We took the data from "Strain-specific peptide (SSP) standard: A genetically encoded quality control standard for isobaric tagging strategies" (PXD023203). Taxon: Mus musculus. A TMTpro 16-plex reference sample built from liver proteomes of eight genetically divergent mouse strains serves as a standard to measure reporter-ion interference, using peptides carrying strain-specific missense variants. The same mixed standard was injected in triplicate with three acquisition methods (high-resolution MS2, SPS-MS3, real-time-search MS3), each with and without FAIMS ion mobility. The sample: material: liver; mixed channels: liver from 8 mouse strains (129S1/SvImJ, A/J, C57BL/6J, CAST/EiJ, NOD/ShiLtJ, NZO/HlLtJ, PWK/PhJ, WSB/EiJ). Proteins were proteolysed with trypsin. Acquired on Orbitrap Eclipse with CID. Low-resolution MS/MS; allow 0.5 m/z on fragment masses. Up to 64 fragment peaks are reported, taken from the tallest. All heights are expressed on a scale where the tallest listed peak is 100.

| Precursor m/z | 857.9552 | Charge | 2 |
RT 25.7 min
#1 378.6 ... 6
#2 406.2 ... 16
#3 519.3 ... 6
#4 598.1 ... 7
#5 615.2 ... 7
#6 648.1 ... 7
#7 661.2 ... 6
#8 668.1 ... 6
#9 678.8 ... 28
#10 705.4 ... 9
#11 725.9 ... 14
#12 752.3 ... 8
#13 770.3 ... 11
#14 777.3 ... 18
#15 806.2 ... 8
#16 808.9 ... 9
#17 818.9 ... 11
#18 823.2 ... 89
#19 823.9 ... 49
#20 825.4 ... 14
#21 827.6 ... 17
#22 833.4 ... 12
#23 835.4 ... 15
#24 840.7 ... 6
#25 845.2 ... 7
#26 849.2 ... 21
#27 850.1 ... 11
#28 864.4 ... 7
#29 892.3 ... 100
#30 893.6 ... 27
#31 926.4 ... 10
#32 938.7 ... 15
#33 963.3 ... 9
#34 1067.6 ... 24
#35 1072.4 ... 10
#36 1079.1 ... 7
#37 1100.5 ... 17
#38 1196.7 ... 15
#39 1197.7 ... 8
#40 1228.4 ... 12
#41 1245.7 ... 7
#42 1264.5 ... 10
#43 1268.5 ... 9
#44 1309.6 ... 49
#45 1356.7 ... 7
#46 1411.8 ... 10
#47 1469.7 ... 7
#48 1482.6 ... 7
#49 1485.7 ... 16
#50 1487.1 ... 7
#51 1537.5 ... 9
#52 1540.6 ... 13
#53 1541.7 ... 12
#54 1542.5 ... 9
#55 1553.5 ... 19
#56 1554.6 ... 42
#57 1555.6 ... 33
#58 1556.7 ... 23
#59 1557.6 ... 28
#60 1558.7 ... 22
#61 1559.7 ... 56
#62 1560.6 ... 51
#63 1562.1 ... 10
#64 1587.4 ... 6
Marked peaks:
  615.2 y5
  752.3 y6 +H
  823.2 y7 +A
  938.7 y8 +D
  1067.6 y9 +E
  1196.7 y10 +E
  1309.6 y11 +L
  406.2 b1 +(tmtpro)-T
  519.3 b2 +L
  777.3 b4 +EE
  892.3 b5 +D
  963.3 b6 +A
  1100.5 b7 +H
  1228.4 b8 +Q
  1356.7 b9 +Q
  678.8 b9²⁺
  1469.7 b10 +I
  1540.6 b11 +A
  864.4 a5
  849.2 parent-H2O²⁺
  1197.7 y10 M+1
  1541.7 b11 M+1
Proposed sequence: (tmtpro)-TLEEDAHQQIAR (prob. 0.99)
Mods: a TMTpro tag on the N-terminus
Bond coverage: 11 of 11
Taxon: Mus musculus
Observed mass: 1713.896 Da